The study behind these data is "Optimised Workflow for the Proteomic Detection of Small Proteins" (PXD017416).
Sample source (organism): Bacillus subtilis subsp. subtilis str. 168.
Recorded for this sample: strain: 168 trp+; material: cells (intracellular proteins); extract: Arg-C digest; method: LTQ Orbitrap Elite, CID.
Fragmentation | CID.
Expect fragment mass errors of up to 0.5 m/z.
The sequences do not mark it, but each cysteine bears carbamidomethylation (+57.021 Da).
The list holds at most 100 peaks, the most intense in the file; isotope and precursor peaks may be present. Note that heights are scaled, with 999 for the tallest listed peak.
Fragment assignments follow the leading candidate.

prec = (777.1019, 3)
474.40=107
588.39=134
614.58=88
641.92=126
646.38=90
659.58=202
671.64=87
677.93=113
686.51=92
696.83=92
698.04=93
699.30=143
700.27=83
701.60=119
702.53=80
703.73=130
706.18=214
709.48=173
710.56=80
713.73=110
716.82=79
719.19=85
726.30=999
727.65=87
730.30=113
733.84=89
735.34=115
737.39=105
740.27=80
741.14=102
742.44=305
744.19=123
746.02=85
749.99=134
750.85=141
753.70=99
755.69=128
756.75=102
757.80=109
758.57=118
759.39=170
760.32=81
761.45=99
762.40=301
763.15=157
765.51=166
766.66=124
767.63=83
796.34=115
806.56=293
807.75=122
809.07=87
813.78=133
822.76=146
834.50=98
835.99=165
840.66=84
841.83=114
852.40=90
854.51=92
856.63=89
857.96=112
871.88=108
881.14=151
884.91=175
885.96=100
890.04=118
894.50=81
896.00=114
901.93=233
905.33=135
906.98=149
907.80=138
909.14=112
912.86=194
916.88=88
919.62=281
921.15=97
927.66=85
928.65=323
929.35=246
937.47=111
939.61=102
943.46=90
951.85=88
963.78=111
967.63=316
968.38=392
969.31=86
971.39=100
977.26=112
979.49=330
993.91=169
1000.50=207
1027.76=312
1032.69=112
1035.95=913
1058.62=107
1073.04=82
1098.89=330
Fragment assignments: 474.40 b4, 588.39 y6, 659.58 y7, 706.18 b12(2+), 762.40 b13(2+), 806.56 y8, 807.75 y8 isotope, 919.62 y9, 927.66 b8, 928.65 y17(2+), 979.49 y18(2+), 1032.69 y10, 1035.95 y19(2+)
Likeliest peptide: MKLTPVEQEKLLIFAAGELAK (prob. 99%)
PTMs: none
Elemental formula: C107H181N25O30S
Error: -12.4 ppm
Share of listed intensity explained: 22%
Cleavages seen: 9 of 20
From protein: Urease subunit gamma (ureA, P75030)
Location: 1-21